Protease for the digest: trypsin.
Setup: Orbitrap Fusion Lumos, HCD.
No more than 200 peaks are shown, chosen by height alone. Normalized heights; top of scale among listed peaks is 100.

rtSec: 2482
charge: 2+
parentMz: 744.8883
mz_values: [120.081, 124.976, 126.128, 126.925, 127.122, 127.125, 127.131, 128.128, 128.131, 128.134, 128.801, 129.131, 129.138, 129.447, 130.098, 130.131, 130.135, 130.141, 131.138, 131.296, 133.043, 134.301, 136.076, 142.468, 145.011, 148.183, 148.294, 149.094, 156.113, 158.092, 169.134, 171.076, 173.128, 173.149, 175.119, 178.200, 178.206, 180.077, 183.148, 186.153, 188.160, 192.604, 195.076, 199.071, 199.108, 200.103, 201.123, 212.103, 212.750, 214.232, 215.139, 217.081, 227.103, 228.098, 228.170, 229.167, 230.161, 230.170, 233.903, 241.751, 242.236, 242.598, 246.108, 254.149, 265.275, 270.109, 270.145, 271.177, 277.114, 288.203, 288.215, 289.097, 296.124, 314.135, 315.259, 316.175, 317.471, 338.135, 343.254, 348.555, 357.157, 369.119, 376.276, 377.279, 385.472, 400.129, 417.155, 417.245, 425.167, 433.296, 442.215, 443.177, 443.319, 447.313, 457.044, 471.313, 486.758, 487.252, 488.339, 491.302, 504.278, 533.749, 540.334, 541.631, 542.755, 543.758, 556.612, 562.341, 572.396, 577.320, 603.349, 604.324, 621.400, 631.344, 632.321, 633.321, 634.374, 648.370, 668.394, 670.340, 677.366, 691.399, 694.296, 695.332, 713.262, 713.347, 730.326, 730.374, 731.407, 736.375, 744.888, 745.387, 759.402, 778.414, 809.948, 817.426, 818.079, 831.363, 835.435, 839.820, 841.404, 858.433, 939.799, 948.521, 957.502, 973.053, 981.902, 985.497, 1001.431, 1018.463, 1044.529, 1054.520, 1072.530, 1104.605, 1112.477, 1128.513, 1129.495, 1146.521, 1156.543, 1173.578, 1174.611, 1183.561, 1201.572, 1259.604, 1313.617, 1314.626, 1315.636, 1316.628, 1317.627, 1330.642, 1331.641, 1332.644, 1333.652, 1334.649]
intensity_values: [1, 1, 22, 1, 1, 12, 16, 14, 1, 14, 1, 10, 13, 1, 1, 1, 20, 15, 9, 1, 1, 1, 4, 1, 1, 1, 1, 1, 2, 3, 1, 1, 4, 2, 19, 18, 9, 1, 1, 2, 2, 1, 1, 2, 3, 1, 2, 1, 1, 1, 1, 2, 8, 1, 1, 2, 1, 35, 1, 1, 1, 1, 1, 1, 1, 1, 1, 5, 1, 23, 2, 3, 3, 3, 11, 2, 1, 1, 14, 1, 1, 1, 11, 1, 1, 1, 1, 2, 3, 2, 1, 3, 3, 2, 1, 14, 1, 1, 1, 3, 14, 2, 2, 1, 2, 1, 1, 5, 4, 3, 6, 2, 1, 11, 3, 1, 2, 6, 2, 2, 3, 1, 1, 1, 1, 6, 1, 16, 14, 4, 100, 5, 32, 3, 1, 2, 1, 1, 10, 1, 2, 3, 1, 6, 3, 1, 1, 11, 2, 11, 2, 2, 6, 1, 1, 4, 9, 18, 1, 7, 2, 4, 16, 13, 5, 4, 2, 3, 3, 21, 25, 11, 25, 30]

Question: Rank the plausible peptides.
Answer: [TMT6plex]-LQC[Carbamidomethyl]QPESELR, probability 0.99

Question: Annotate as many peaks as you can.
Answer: y1 (175.119), y2 (288.203), y3 (417.245), y4 (504.278), y6 (730.374), y7 (858.433), y8 (1018.463), y9 (1146.521), b1 (343.254), b2 (471.313), b3 (631.344), b4 (759.402), b6 (985.497), b7 (1072.530), b8 (1201.572), y1-NH3 (158.092), y2-NH3 (271.177), y4-NH3 (487.252), y6-NH3 (713.347), y7-NH3 (841.404), y8-NH3 (1001.431), y9-H2O (1128.513), y9-NH3 (1129.495), b7-H2O (1054.520), b8-H2O (1183.561), a1 (315.259), a2 (443.319), a3 (603.349), a4 (731.407), a6 (957.502), a7 (1044.529), a8 (1173.578), prec-NH3^2 (736.375), prec^2 (744.888), internal ES-H2O (199.071), internal PE-CO (199.108), internal ES (217.081), internal PE (227.103), internal QC[Carbamidomethyl] (289.097), internal PES-H2O (296.124), internal PES (314.135), internal QC[Carbamidomethyl]Q (417.155), internal PESE (443.177), immonium C(cam) (133.043), intact tag (230.170), reporter ion (126.128), reporter ion (127.122), reporter ion (127.125), reporter ion (127.131), reporter ion (128.128), reporter ion (128.131), reporter ion (128.134), reporter ion (129.131), reporter ion (129.138), reporter ion (130.131), reporter ion (130.135), reporter ion (130.141), reporter ion (131.138), prec^2 isotope (745.387)

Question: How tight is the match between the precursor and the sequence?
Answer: The theoretical value, m/z 744.8875, yields a relative error of +1.0 ppm.